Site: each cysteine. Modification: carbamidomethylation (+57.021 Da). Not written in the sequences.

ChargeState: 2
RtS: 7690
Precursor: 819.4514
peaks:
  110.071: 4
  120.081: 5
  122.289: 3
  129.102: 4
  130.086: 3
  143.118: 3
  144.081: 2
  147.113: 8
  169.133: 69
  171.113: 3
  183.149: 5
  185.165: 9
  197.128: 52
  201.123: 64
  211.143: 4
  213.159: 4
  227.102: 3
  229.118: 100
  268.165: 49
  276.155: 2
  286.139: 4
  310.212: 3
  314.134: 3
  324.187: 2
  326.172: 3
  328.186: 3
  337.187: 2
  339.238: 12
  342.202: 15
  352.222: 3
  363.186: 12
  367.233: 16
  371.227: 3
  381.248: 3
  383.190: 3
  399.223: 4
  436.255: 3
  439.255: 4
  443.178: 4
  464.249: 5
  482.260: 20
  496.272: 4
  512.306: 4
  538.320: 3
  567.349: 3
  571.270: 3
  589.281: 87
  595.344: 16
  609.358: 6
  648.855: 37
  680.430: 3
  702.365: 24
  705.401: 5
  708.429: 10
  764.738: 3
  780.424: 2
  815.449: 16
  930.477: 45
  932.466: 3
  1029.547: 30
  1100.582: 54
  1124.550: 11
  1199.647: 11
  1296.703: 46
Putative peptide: DLLPVAVDILPESEK
P(correct): 0.99
Monoisotopic mass: 1636.8924 Da
Intensity explained: 91%
Precursor neutral mass: 1636.888 Da
Ions assigned:
147.113	y1
276.155	y2
363.186	y3
589.281	y5
702.365	y6
815.449	y7
930.477	y8
1029.547	y9
1100.582	y10
1199.647	y11
1296.703	y12
648.855	y12++
705.401	y13++
229.118	b2
342.202	b3
439.255	b4
538.320	b5
609.358	b6
708.429	b7
129.102	y1-H2O
130.086	y1-NH3
571.270	y5-H2O
399.223	y7-H2O++
324.187	b3-H2O
201.123	a2
680.430	a7
143.118	int. VA-CO
169.133	int. PV-CO
171.113	int. VA
183.149	int. LP-CO
197.128	int. PV
211.143	int. LP
227.102	int. PE
268.165	int. PVA
286.139	int. AVD
310.212	int. LPV
314.134	int. PES
328.186	int. VDI
367.233	int. PVAV
381.248	int. LPVA
443.178	int. PESE
482.260	int. PVAVD
595.344	int. PVAVDI

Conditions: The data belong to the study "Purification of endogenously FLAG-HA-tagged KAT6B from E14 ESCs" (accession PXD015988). The sample was taken from Mus musculus. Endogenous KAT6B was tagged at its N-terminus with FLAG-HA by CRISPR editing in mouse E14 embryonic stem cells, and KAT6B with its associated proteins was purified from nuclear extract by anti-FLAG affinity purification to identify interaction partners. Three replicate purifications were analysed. Conditions of this sample: strain: E14 embryonic stem cells; material: nuclear extract; genotype: endogenous N-terminal FLAG-HA-tagged Kat6b; treatment: FLAG affinity purification, bait KAT6B; extract: anti-FLAG pull-down eluate, in-gel trypsin digest. Protease used: trypsin. Instrument used: Orbitrap Fusion Lumos. Fragmentation used: HCD.